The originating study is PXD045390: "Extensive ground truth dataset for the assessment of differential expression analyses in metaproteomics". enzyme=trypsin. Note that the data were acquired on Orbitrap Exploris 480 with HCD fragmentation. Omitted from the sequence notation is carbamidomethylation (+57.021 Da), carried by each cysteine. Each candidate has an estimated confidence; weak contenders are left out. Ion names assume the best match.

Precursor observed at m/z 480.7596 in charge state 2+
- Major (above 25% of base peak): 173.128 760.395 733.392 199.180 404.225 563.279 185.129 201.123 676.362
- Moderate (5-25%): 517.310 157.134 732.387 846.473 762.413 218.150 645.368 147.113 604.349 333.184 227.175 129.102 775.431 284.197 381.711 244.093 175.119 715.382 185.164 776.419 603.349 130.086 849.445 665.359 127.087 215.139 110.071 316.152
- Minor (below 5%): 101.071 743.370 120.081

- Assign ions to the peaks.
  Imm-Q = 101.071, a2 = 173.128, y1 = 175.119, b2 = 201.123, b3 = 316.152, y4 = 404.225, y5 = 517.310, y6 = 645.368, y7-NH3 = 743.370, y7 = 760.395

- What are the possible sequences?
  SIDQIASAR (99%)

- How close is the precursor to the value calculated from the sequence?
  +1.1 ppm, based on a calculated m/z of 480.7591.

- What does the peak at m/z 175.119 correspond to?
  It is y1 at m/z 175.119: the last residue (R), charge 1+.

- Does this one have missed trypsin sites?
  No missed sites.

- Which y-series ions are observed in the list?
  y1, y4, y5, y6 and y7.